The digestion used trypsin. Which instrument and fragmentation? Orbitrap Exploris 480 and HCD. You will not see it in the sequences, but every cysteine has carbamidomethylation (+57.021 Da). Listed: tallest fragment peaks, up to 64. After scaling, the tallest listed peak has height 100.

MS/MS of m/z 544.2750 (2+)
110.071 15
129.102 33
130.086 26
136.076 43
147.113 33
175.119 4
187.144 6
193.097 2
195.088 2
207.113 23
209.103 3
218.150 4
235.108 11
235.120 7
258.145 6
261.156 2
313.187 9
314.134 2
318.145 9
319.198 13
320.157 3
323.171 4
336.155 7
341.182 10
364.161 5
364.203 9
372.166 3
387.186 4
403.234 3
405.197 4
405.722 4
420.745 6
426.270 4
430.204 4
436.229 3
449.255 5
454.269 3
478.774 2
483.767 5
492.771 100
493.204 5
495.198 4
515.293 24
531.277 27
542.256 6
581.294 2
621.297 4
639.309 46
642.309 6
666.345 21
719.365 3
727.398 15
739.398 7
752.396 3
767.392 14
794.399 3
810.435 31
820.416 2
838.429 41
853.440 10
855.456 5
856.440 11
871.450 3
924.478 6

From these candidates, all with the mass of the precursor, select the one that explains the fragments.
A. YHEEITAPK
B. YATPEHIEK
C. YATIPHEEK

YATIPHEEK, labeled C.

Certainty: 99%
Interpreted peaks:
110.071  immonium H
129.102  y1-H2O
130.086  y1-NH3
136.076  immonium Y
147.113  y1
207.113  a2
235.108  b2
258.145  y2-H2O
318.145  b3-H2O
320.157  y5(2+)
336.155  b3
364.161  internal PHE
387.186  y3-H2O
405.197  y3
493.204  internal PHEE
542.256  y4
621.297  y5-H2O
639.309  y5
752.396  y6
853.440  y7
924.478  y8